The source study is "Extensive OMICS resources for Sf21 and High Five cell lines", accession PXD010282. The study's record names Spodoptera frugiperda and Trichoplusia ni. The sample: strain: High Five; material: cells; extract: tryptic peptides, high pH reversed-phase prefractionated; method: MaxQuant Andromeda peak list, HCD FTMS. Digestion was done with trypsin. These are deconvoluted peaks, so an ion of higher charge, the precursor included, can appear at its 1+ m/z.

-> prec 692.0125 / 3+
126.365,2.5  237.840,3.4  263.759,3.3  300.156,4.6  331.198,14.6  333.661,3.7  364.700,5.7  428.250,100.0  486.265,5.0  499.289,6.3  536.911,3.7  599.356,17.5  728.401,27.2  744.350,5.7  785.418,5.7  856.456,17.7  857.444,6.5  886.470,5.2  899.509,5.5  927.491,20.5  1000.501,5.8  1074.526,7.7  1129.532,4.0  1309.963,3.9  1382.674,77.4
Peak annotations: 331.20 is y3 | 428.25 is y4 | 499.29 is y5 | 785.42 is y8 | 886.47 is y9 | 1000.50 is y10 | 486.27 is b4 | 599.36 is b5 | 728.40 is b6 | 364.70 is b6^2 | 856.46 is b7 | 927.49 is b8 | 1074.53 is b9 | 1129.53 is y11-H2O | 744.35 is b13-NH3^2
Plausible peptides: {"RLDTLEQAM[+15.9949]NTNTAAPPSK": "99%"}
PTMs: oxidation on M9
Chemical formula: C85H144N26O32S
Monoisotopic mass: 2073.0161 Da
Source protein: Uncharacterized protein LOC113496472 (LOC113496472, A0A7E5VT48)
Position in protein: 469-487
Species: Trichoplusia ni
Observed mass: 2073.016 Da